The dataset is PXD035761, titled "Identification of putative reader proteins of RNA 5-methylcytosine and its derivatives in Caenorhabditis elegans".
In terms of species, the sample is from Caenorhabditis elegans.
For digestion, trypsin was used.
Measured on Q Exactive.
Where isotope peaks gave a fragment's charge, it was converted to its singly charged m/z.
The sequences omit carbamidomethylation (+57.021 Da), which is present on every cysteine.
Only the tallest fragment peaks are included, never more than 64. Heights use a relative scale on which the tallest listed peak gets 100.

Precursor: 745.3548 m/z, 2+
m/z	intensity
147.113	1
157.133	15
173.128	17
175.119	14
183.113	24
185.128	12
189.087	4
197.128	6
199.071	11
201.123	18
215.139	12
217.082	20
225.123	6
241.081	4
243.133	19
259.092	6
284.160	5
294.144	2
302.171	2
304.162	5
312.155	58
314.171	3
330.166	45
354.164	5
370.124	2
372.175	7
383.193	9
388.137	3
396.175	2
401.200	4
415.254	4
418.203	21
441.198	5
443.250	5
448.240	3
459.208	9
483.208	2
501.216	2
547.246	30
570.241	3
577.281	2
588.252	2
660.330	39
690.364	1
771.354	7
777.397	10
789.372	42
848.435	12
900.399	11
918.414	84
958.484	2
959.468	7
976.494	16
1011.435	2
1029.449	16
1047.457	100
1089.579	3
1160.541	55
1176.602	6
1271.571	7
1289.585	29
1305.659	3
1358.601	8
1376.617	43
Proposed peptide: ISELEEELENER - 0.99
Modifications: none | Chemical formula: C61H100N16O27 | Theoretical neutral mass: 1488.6944 Da | Matched intensity: 84% | Bonds covered: 11 of 11 | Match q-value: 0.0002 | Protein: Myosin-4 (unc-54, P02566) | Residues: 1124-1135 | Residues whose order the peaks leave open: none
Annotation: a2 = 173.128, y1 = 175.119, b2-H2O = 183.113, int(SE-CO) = 189.087, int(SE-H2O) = 199.071, b2 = 201.123, int(EL-CO) = 215.139, int(SE) = 217.082, int(EL-H2O) = 225.123, int(EE-H2O) = 241.081, int(EL) = 243.133, int(EE) = 259.092, a3 = 302.171, y2 = 304.162, b3-H2O = 312.155, b3 = 330.166, int(ELE-H2O) = 354.164, int(EEE-H2O) = 370.124, int(ELE) = 372.175, int(EEE) = 388.137, a4 = 415.254, y3 = 418.203, b4 = 443.250, int(SELE) = 459.208, int(ELEE) = 501.216, y4 = 547.246, y5 = 660.330, y6 = 789.372, y7-H2O = 900.399, y7 = 918.414, y8-H2O = 1029.449, y8 = 1047.457, y9 = 1160.541, y10-H2O = 1271.571, y10 = 1289.585, y11-H2O = 1358.601, y11 = 1376.617